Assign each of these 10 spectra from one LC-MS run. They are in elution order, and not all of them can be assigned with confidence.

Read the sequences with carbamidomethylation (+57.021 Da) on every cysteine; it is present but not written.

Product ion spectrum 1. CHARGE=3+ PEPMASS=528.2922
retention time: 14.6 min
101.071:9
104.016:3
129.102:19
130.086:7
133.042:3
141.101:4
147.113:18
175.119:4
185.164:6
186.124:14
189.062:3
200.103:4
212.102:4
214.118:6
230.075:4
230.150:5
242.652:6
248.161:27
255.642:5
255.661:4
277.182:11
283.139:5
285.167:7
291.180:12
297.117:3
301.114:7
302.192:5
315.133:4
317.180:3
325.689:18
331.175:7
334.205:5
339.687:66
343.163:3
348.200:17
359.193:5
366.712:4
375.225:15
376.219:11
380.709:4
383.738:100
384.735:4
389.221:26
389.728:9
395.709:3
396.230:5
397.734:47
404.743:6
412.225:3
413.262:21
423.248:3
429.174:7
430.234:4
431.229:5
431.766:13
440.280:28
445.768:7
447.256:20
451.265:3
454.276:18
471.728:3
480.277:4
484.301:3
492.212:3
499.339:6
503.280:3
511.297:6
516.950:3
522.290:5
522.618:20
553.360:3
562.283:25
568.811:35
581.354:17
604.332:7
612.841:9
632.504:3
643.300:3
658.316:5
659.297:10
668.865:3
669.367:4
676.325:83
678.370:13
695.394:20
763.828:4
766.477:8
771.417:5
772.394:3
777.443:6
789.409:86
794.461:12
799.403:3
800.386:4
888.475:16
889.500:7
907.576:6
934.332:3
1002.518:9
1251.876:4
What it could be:
1. RQKPANVLNDAQTK (99%)
Mods: none
Elemental formula: C66H115N23O22
Theoretical neutral mass: 1581.8587 Da
Protein's organism: Homo sapiens
Measured neutral mass: 1581.855 Da
Stretches of unproven order: R1-Q2
Marked peaks: 147.113 (y1) | 248.161 (y2) | 376.219 (y3) | 447.256 (y4) | 562.283 (y5) | 676.325 (y6) | 789.409 (y7) | 888.475 (y8) | 1002.518 (y9) | 285.167 (b2) | 413.262 (b3) | 255.661 (b4++) | 581.354 (b5) | 291.180 (b5++) | 695.394 (b6) | 348.200 (b6++) | 794.461 (b7) | 397.734 (b7++) | 454.276 (b8++) | 511.297 (b9++) | 568.811 (b10++) | 604.332 (b11++) | 129.102 (y1-H2O) | 130.086 (y1-NH3) | 230.150 (y2-H2O) | 359.193 (y3-NH3) | 658.316 (y6-H2O) | 659.297 (y6-NH3) | 396.230 (b3-NH3) | 678.370 (b6-NH3) | 339.687 (b6-NH3++) | 777.443 (b7-NH3) | 389.221 (b7-NH3++) | 445.768 (b8-NH3++) | 553.360 (a5) | 522.290 (precursor-H2O+++) | 522.618 (precursor-NH3+++) | 186.124 (internal NV-CO) | 200.103 (internal AQ) | 214.118 (internal NV) | 230.075 (internal ND) | 283.139 (internal PAN) | 301.114 (internal NDA) | 343.163 (internal LND) | 429.174 (internal NDAQ) | 101.071 (imm. Q)

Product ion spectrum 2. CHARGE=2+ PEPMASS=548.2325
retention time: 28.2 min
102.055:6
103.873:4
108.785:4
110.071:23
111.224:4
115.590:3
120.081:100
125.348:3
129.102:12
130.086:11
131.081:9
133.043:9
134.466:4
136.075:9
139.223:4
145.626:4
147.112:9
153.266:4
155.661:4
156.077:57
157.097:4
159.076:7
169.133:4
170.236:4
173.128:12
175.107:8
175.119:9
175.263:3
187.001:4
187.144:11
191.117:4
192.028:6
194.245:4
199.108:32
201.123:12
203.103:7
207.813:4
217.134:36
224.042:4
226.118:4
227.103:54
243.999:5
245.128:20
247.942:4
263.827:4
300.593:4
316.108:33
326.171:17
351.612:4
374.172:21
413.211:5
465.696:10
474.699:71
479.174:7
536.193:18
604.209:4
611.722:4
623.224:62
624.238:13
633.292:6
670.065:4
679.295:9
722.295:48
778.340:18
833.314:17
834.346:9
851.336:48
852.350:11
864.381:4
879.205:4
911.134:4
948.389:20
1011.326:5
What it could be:
1. FPEVSGYCH (99%)
Mods: only the fixed ones
Elemental formula: C49H66N12O15S
Theoretical neutral mass: 1094.4491 Da
Protein's organism: Homo sapiens
Measured neutral mass: 1094.450 Da
Stretches of unproven order: none
Marked peaks: 156.077 (y1) | 316.108 (y2) | 479.174 (y3) | 536.193 (y4) | 623.224 (y5) | 722.295 (y6) | 851.336 (y7) | 948.389 (y8) | 474.699 (y8++) | 245.128 (b2) | 374.172 (b3) | 465.696 (y8-H2O++) | 217.134 (a2) | 199.108 (internal PE-CO) | 227.103 (internal PE) | 326.171 (internal PEV) | 633.292 (internal PEVSGY) | 102.055 (imm. E) | 110.071 (imm. H) | 120.081 (imm. F) | 133.043 (imm. C(cam)) | 136.075 (imm. Y)

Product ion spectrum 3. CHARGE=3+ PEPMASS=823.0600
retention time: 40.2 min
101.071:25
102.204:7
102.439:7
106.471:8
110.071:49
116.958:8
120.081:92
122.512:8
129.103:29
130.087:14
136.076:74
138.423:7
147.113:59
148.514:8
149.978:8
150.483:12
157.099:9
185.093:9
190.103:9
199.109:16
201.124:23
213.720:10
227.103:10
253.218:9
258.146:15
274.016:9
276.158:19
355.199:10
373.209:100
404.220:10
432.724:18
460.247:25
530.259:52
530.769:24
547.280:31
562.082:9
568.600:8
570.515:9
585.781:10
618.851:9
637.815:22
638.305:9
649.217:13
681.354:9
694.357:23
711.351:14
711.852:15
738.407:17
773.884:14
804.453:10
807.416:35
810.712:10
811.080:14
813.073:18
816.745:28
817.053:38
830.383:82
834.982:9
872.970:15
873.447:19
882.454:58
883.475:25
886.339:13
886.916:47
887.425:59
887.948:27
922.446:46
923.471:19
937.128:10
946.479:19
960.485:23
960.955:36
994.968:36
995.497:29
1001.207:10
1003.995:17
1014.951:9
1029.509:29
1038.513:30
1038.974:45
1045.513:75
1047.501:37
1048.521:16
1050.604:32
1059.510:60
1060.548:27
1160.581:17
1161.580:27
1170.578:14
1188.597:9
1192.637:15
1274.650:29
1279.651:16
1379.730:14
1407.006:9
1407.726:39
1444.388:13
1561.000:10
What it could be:
1. RLYFGTSGYFSQHDLFSSPEK at M+1 (90%)
Mods: none
Elemental formula: C114H160N28O34
Theoretical neutral mass: 2465.1652 Da
Protein's organism: Homo sapiens
Measured neutral mass: 2466.158 Da (M+1 peak)
Stretches of unproven order: R1-T6, S7-G8, S11-Q12
Marked peaks: 147.113 (y1) | 276.158 (y2) | 373.209 (y3) | 460.247 (y4) | 547.280 (y5) | 694.357 (y6) | 807.416 (y7) | 404.220 (y7++) | 922.446 (y8) | 1059.510 (y9) | 530.259 (y9++) | 637.815 (y11++) | 711.351 (y12++) | 738.407 (b6) | 882.454 (b8) | 1045.513 (b9) | 830.383 (b14++) | 886.916 (b15++) | 1003.995 (b17++) | 1047.501 (b18++) | 129.103 (y1-H2O) | 130.087 (y1-NH3) | 258.146 (y2-H2O) | 355.199 (y3-H2O) | 585.781 (y10-NH3++) | 432.724 (b8-H2O++) | 994.968 (b17-H2O++) | 1038.974 (b18-NH3++) | 816.745 (precursor-H2O+++) | 817.053 (precursor-NH3+++) | 157.099 (internal SP-CO) | 185.093 (internal SP) | 199.109 (internal PE-CO) | 227.103 (internal PE) | 101.071 (imm. Q) | 110.071 (imm. H) | 120.081 (imm. F) | 136.076 (imm. Y) | 711.852 (y12++ isotope) | 887.425 (b15++ isotope)

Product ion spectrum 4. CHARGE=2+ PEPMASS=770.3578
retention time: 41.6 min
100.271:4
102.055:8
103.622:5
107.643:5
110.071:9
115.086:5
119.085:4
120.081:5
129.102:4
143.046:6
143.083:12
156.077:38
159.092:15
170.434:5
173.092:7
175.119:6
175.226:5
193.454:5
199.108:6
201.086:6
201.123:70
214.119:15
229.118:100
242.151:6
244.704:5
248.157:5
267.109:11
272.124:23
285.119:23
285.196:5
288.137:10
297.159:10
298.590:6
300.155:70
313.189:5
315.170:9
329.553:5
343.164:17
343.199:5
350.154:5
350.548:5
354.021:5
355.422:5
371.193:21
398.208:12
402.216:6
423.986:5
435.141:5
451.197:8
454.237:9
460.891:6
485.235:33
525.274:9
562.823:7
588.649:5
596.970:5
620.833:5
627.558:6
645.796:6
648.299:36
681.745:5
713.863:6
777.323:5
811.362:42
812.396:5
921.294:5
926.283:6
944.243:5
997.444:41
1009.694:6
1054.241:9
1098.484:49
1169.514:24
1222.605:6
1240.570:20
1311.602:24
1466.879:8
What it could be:
1. VEAAATWYYSLEH (99%)
Mods: none
Elemental formula: C72H98N16O22
Theoretical neutral mass: 1538.7042 Da
Protein's organism: Homo sapiens
Measured neutral mass: 1538.701 Da
Stretches of unproven order: V1-E2
Marked peaks: 156.077 (y1) | 285.119 (y2) | 398.208 (y3) | 485.235 (y4) | 648.299 (y5) | 811.362 (y6) | 997.444 (y7) | 1098.484 (y8) | 1169.514 (y9) | 1240.570 (y10) | 1311.602 (y11) | 229.118 (b2) | 300.155 (b3) | 371.193 (b4) | 267.109 (y2-H2O) | 201.123 (a2) | 343.199 (a4) | 115.086 (internal AA-CO) | 143.083 (internal AA) | 173.092 (internal AT) | 201.086 (internal EA) | 214.119 (internal AAA) | 272.124 (internal EAA) | 288.137 (internal TW) | 451.197 (internal TWY) | 102.055 (imm. E) | 110.071 (imm. H) | 159.092 (imm. W)

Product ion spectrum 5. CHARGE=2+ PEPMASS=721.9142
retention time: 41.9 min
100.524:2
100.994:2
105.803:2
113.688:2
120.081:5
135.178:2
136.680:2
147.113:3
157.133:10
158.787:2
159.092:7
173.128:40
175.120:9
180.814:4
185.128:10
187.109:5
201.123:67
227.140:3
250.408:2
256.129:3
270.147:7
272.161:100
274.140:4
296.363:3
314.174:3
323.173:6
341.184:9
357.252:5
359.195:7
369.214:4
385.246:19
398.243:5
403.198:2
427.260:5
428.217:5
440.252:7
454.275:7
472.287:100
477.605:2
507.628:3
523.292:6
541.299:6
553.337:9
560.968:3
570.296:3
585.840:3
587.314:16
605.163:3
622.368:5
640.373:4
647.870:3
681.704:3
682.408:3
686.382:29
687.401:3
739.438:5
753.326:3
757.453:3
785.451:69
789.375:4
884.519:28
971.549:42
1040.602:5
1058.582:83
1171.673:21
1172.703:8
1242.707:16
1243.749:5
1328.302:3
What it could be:
1. SLALSSVVVDPSIR (99%)
Mods: none
Elemental formula: C63H111N17O21
Theoretical neutral mass: 1441.8140 Da
Protein's organism: Homo sapiens
Measured neutral mass: 1441.814 Da
Stretches of unproven order: S1-L2, P11-I13
Marked peaks: 175.120 (y1) | 472.287 (y4) | 587.314 (y5) | 686.382 (y6) | 785.451 (y7) | 884.519 (y8) | 1058.582 (y10) | 1171.673 (y11) | 1242.707 (y12) | 201.123 (b2) | 272.161 (b3) | 385.246 (b4) | 757.453 (b8) | 971.549 (b10) | 454.275 (y4-H2O) | 570.296 (y5-NH3) | 541.299 (b6-H2O) | 640.373 (b7-H2O) | 739.438 (b8-H2O) | 173.128 (a2) | 357.252 (a4) | 157.133 (internal LA-CO) | 185.128 (internal LA) | 187.109 (internal SV) | 256.129 (internal SSV-H2O) | 274.140 (internal SSV) | 314.174 (internal VVD) | 359.195 (internal ALSS)

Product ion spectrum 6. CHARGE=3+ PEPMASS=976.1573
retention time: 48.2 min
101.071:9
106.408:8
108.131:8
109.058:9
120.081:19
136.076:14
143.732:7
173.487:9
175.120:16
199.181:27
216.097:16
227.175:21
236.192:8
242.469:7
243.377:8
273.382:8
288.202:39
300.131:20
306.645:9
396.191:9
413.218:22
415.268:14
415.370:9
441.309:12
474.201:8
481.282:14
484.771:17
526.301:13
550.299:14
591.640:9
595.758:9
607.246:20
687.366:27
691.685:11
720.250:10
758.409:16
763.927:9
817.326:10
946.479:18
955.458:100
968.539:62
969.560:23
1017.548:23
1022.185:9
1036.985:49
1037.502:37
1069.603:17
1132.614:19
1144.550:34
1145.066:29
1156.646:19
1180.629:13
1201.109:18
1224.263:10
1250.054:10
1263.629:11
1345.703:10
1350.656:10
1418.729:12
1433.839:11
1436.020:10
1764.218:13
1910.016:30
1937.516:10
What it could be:
1. ILNGQLSQYPGSYSDFSTPLAHFDLR (90%)
Mods: none
Elemental formula: C133H196N34O41
Theoretical neutral mass: 2925.4297 Da
Protein's organism: Homo sapiens
Measured neutral mass: 2925.450 Da
Stretches of unproven order: N3-Q5, S7-Q8, P10-S14, D15-T18, P19-L20, F23-D24
Marked peaks: 175.120 (y1) | 288.202 (y2) | 550.299 (y4) | 687.366 (y5) | 758.409 (y6) | 968.539 (y8) | 484.771 (y8++) | 1418.729 (y12) | 955.458 (y17++) | 1036.985 (y18++) | 1144.550 (y20++) | 1350.656 (y24++) | 227.175 (b2) | 526.301 (b5) | 1017.548 (b9) | 199.181 (a2) | 216.097 (internal SQ) | 300.131 (internal NGQ) | 413.218 (internal LNGQ) | 101.071 (imm. Q) | 120.081 (imm. F) | 136.076 (imm. Y)

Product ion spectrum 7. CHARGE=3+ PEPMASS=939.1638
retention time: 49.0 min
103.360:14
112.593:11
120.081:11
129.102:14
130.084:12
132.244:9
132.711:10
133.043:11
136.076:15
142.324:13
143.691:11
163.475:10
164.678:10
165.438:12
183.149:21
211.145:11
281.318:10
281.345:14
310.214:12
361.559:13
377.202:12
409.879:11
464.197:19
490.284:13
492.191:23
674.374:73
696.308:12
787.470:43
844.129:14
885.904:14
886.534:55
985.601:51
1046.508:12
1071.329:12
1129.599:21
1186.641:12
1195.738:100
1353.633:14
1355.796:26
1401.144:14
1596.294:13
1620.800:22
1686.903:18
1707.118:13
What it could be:
1. YQKPIAQNNAPSFCPLVVLPSLTEK at M+1 (35%)
2. YQKPIAQN[Deamidated]NAPSFCPLVVLPSLTEK (15%)
3. YQKPIAQNN[Deamidated]APSFCPLVVLPSLTEK (15%)
4. YQ[Deamidated]KPIAQNNAPSFCPLVVLPSLTEK (10%)
Measured neutral mass: 2814.470 Da (M+1 peak)
Marked peaks (first sequence): 377.202 (y3) | 490.284 (y4) | 674.374 (y6) | 787.470 (y7) | 886.534 (y8) | 985.601 (y9) | 1195.738 (y11) | 1686.903 (y15) | 129.102 (y1-H2O) | 130.084 (y1-NH3) | 183.149 (internal PI-CO) | 211.145 (internal PI) | 310.214 (internal PLV) | 492.191 (internal PSFC) | 120.081 (imm. F) | 133.043 (imm. C(cam)) | 136.076 (imm. Y)

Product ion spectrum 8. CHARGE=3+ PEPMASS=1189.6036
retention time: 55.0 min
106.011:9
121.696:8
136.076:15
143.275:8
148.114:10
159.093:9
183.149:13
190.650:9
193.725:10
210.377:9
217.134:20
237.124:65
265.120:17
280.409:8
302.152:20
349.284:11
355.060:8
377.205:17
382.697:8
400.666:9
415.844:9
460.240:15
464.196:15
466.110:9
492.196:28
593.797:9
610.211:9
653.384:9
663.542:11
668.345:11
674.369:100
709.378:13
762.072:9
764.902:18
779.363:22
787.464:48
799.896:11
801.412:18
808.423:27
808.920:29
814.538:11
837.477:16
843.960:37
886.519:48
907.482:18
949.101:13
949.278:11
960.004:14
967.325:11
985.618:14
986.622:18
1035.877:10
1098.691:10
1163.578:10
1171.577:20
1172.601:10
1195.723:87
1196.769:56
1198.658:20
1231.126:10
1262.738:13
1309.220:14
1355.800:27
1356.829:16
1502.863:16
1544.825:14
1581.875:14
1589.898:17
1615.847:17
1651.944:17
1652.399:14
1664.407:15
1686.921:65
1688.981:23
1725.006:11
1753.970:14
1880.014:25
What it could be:
1. TYPFGWYQKPIAQN[Deamidated]NAPSFCPLVVLPSLTEK (30%)
2. TYPFGWYQKPIAQNN[Deamidated]APSFCPLVVLPSLTEK (25%)
3. TYPFGWYQKPIAQ[Deamidated]NNAPSFCPLVVLPSLTEK (15%)
4. TYPFGWYQKPIAQNNAPSFCPLVVLPSLTEK at M+1 (10%)
Protein's organism: Homo sapiens
Measured neutral mass: 3565.789 Da
Marked peaks (first sequence): 377.205 (y3) | 674.369 (y6) | 787.464 (y7) | 886.519 (y8) | 1098.691 (y10) | 1195.723 (y11) | 1686.921 (y15) | 843.960 (y15++) | 265.120 (b2) | 1171.577 (b9) | 237.124 (a2) | 302.152 (internal PFG) | 492.196 (internal PSFC) | 136.076 (imm. Y) | 159.093 (imm. W)

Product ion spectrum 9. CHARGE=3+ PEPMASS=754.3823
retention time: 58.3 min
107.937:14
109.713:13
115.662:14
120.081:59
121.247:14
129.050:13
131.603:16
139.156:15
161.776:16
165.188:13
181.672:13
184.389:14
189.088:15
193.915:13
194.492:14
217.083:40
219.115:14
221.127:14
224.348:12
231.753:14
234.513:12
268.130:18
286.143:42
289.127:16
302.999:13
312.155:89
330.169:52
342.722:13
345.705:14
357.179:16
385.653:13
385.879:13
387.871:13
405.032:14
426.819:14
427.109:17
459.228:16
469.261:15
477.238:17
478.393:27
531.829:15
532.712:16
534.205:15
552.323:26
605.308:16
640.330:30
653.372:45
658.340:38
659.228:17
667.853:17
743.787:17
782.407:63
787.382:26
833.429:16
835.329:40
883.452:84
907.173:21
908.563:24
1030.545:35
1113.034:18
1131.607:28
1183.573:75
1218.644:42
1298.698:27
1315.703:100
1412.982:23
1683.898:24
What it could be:
1. DTIFAGLDLPSTFTETTLYR (90%)
Mods: none
Elemental formula: C103H157N23O34
Theoretical neutral mass: 2260.1263 Da
Protein's organism: Homo sapiens
Measured neutral mass: 2260.125 Da
Stretches of unproven order: D1-T2, A5-G6, L7-L9, P10-T12, T17-R20
Marked peaks: 552.323 (y4) | 653.372 (y5) | 782.407 (y6) | 883.452 (y7) | 1030.545 (y8) | 658.340 (y11++) | 217.083 (b2) | 330.169 (b3) | 477.238 (b4) | 605.308 (b6) | 312.155 (b3-H2O) | 459.228 (b4-H2O) | 189.088 (a2) | 286.143 (internal GLD) | 357.179 (internal AGLD) | 120.081 (imm. F)

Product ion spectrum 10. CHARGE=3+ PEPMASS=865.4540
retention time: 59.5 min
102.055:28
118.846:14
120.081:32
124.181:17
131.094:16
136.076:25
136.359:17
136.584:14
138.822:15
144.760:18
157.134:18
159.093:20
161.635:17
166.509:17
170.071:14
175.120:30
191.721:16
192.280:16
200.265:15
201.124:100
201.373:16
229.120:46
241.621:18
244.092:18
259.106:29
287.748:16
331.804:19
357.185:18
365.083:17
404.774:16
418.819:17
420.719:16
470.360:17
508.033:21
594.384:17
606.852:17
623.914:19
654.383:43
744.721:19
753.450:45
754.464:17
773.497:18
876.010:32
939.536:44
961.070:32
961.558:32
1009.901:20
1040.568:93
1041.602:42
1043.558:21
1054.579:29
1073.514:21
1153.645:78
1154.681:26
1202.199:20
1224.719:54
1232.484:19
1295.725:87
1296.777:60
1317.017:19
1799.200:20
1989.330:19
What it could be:
1. EVSGNWGLLDQ[Deamidated]VAALTWVQTHIR (40%)
2. EVSGNWGLLDQVAALTWVQTHIR at M+1 (40%)
3. EVSGN[Deamidated]WGLLDQVAALTWVQTHIR (10%)
Protein's organism: Homo sapiens
Measured neutral mass: 2593.340 Da
Marked peaks (first sequence): 175.120 (y1) | 654.383 (y5) | 753.450 (y6) | 939.536 (y7) | 1040.568 (y8) | 1153.645 (y9) | 1295.725 (y11) | 1054.579 (y18++) | 229.120 (b2) | 102.055 (a1) | 201.124 (a2) | 259.106 (internal SGN) | 159.093 (imm. W)

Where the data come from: Organism(s): Homo sapiens. Fragmentation method: HCD.